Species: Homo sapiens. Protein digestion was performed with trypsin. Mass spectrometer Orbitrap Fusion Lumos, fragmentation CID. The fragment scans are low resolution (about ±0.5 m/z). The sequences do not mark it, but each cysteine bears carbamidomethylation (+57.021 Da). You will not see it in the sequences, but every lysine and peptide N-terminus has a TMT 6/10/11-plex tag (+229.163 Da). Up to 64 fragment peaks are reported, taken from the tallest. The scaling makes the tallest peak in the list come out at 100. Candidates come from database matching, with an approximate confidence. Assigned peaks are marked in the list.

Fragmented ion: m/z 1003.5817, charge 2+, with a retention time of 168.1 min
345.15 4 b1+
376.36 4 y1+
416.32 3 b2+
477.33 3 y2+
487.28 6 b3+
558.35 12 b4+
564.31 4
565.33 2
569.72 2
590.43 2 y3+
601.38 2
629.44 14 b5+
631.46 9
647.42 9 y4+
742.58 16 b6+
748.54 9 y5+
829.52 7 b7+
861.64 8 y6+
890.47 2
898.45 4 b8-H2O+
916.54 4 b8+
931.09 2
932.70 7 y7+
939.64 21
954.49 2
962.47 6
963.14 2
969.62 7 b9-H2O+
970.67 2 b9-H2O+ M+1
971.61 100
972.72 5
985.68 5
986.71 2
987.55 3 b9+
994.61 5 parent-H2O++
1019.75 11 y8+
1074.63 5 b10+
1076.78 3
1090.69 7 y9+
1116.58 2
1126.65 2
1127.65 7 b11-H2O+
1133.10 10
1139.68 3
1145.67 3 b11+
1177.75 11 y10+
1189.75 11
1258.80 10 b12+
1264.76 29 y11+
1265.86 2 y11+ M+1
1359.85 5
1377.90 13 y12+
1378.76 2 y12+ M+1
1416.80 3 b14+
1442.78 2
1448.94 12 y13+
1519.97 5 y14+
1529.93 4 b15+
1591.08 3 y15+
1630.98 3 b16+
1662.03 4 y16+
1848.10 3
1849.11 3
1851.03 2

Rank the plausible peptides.
- DAAAALSSASALTGLTK - secure

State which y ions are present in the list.
y1, y2, y3, y4, y5, y6, y7, y8, y9, y10, y11, y12, y13, y14, y15 and y16.

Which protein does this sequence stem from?
Integrator complex subunit 1 (INTS1, Q8N201), residues 60 to 76.

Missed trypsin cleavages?
The peptide contains none.

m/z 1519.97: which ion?
You are looking at y14+ at m/z 1519.97, which corresponds to the last 14 residues (AALSSASALTGLTK), charge 1+.